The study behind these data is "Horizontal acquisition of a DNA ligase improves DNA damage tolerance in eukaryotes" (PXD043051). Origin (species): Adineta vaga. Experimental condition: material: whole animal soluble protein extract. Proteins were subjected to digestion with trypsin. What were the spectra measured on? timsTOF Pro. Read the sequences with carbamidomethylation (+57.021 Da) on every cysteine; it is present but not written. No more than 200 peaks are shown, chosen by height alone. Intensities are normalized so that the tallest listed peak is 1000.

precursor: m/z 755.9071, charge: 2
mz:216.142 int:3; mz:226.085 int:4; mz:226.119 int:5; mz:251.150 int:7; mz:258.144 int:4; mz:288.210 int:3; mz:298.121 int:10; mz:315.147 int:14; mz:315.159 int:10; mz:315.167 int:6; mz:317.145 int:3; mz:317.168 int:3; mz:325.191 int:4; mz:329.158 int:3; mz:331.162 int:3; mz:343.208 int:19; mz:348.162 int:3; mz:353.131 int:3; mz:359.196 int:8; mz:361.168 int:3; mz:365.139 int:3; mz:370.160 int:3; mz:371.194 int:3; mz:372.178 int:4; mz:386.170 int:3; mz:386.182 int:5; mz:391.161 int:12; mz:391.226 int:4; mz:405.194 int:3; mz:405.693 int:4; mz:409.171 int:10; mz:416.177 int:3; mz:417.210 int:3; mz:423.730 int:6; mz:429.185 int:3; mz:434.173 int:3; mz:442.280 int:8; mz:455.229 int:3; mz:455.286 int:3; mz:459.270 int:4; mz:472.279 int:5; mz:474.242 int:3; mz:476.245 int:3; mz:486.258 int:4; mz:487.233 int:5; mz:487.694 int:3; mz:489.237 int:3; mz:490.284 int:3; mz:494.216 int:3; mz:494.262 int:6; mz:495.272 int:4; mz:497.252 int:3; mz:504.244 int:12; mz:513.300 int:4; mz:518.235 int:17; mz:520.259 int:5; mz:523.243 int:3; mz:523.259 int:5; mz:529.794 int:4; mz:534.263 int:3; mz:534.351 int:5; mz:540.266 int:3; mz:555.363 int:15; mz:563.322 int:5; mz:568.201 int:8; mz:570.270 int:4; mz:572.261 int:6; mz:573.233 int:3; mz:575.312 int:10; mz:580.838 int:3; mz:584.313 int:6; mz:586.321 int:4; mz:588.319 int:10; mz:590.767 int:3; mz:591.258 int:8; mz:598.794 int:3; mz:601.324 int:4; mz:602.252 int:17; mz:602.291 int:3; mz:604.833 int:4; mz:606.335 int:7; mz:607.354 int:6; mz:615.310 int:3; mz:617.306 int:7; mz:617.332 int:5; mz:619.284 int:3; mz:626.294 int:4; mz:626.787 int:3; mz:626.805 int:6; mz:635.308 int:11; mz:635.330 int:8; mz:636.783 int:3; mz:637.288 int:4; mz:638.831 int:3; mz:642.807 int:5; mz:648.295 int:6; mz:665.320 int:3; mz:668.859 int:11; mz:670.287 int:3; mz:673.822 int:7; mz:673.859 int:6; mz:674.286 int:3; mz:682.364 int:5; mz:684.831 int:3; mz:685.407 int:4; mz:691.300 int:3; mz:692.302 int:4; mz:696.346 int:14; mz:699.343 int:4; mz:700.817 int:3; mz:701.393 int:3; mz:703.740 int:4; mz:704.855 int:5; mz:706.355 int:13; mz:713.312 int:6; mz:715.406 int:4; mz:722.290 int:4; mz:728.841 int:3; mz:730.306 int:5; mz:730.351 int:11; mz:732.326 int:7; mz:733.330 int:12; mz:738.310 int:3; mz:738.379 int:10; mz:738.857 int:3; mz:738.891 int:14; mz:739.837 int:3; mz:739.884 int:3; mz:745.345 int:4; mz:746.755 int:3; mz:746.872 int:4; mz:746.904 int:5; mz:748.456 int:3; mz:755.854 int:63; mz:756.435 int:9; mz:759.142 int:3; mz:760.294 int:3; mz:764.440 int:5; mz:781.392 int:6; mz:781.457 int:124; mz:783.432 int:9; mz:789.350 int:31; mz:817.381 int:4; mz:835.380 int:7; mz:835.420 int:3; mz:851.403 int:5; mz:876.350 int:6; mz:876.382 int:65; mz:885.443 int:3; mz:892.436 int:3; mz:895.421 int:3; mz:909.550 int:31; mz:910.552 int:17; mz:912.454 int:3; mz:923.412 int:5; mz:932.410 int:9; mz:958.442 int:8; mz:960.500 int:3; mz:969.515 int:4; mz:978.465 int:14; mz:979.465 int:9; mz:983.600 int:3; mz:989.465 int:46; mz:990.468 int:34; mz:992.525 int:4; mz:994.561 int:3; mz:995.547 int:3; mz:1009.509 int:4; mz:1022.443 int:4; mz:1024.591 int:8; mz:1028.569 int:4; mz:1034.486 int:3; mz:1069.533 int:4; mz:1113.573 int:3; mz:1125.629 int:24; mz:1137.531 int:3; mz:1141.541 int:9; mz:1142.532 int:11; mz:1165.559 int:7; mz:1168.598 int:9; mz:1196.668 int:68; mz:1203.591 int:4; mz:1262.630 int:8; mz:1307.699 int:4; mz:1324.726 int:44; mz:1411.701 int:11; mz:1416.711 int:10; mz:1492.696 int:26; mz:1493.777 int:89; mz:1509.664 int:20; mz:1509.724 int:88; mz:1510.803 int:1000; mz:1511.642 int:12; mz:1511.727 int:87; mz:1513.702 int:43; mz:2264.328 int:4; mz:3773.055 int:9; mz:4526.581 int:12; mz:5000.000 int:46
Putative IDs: {"WQATDKPELVPAR": 0.99}
Molecular formula: C68H107N19O20 | Precursor error: +3.8 ppm | Intensity explained: 50% | Bonds covered: 10 of 12 | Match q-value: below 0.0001 | Stretches of unproven order: P7-E8, P11-A12
Peak annotations:
298.121  b(2)-NH3
315.147  b(2)
343.208  y(3)
386.182  b(3)
391.226  y(7)²⁺
405.194  b(7)-H2O²⁺
405.693  b(7)-NH3²⁺
442.280  y(4)
455.286  y(8)²⁺
487.233  b(4)
555.363  y(5)
563.322  y(10)²⁺
602.252  b(5)
668.859  b(12)²⁺
730.351  b(6)
746.904  precursor-H2O²⁺
764.440  y(7)-NH3
781.457  y(7)
909.550  y(8)
910.552  y(8) 13C
1024.591  y(9)
1069.533  b(9)
1125.629  y(10)
1168.598  b(10)
1196.668  y(11)
1307.699  y(12)-NH3
1324.726  y(12)
1510.803  precursor